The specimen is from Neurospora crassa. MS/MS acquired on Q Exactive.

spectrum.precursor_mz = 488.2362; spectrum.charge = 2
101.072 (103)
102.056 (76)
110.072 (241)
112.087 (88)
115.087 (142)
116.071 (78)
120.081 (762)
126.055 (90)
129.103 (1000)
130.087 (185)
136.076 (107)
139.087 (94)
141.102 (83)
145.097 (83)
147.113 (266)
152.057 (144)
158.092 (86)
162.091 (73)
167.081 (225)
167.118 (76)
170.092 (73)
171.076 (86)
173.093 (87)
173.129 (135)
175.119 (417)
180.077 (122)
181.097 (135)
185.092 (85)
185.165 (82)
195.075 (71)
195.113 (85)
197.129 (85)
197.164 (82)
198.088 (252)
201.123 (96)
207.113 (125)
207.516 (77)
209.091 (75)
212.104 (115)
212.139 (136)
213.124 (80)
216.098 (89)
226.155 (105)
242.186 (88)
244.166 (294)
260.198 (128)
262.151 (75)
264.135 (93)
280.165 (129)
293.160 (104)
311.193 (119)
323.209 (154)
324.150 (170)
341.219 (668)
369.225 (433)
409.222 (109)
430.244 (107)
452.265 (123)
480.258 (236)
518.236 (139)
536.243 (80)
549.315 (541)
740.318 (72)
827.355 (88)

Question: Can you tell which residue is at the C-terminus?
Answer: Arginine, R.

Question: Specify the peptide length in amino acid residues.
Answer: Number of residues: 8.

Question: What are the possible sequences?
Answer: QSLPT[Phospho]PPR (0.99)

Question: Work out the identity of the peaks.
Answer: a1 (101.072); Imm-R-NH3 (112.087); y1-NH3 (158.092); y1 (175.119); b2-H2O (198.088); b2 (216.098); y5²⁺ (324.150); y3 (369.225); b4-NH3 (409.222); y4-H3PO4 (452.265); y5-H3PO4 (549.315)

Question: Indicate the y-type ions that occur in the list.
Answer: y1, y3 and y5.